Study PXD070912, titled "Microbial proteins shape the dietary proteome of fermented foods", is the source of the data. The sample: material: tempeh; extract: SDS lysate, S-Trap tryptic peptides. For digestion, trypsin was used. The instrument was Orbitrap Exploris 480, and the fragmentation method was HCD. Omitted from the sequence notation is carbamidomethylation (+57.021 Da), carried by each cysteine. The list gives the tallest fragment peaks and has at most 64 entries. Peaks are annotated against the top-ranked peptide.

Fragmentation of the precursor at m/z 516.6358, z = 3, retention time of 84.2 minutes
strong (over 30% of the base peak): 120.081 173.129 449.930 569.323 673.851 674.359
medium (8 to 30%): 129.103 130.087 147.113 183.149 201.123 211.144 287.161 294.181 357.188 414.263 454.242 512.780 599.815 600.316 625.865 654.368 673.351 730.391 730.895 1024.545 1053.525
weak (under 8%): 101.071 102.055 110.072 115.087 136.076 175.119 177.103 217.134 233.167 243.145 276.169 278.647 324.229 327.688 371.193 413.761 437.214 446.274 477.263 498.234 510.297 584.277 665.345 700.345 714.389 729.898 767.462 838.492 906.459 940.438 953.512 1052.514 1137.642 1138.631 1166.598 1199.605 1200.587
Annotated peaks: 175.119 [y1 +R]; 276.169 [y2 +T]; 446.274 [y4 +AV]; 654.368 [y6 +HA]; 327.688 [y6^2]; 767.462 [y7 +I]; 838.492 [y8 +A]; 953.512 [y9 +D]; 477.263 [y9^2]; 1024.545 [y10 +A]; 512.780 [y10^2]; 1137.642 [y11 +L]; 569.323 [y11^2]; 625.865 [y12^2 +L]; 449.930 [y13^3 +P]; 201.123 [b2 +TV]; 173.129 [a2]; 324.229 [int PLL]; 371.193 [int LADA]; 437.214 [int DAIH]; 110.072 [Imm-H]
Shortlist:
1. TVPLLADAIHAAVTR - 99%
Theoretical neutral mass: 1546.8831 Da
Precursor mass error: +1.6 ppm
Explained intensity: 31%
Precursor neutral mass: 1546.886 Da
Residues the ladder does not order: T1-V2, H10-A11, A12-V13